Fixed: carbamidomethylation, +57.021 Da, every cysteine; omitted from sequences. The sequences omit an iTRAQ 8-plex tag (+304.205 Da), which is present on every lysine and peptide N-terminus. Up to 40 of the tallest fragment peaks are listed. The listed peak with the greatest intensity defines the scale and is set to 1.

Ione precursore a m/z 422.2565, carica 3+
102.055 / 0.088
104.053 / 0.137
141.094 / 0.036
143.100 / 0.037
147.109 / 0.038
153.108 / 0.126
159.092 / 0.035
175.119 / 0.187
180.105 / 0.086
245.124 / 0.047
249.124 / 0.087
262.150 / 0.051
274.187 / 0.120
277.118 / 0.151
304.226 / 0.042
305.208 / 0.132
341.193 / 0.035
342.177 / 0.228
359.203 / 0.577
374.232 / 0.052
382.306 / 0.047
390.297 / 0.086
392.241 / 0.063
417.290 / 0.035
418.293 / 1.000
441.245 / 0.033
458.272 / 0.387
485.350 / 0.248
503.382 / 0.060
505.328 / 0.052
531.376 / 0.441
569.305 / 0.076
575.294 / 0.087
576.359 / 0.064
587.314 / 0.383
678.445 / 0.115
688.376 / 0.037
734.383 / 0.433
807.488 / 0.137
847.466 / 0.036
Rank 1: LIFEVPSR
Assignment confidence: confident
Modifications: only the fixed ones; Molecular formula: C52[13C]7H97N14[15N]O15; Precursor mass error: -1.3 ppm; Share of listed intensity explained: 77%; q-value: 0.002; Organism: Phaeodactylum tricornutum
Ion assignments: 418.293 -> b1 | 359.203 -> y3 | 531.376 -> b2 | 734.383 -> y6 | 458.272 -> y4 | 587.314 -> y5 | 342.177 -> y3-NH3 | 175.119 -> y1 | 277.118 -> int(FE) | 807.488 -> b4 | 678.445 -> b3 | 102.055 -> Imm-E | 249.124 -> int(FE-CO) | 390.297 -> a1 | 180.105 -> y3²⁺ | 569.305 -> y5-H2O | 503.382 -> a2 | 262.150 -> y2 | 245.124 -> y2-NH3 | 847.466 -> y7 | 341.193 -> y3-H2O | 441.245 -> y4-NH3

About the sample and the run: The sample analysed here came from Phaeodactylum tricornutum. The sample: material: cells. The enzyme used for digestion was trypsin. The instrument in this experiment was LTQ Orbitrap Velos.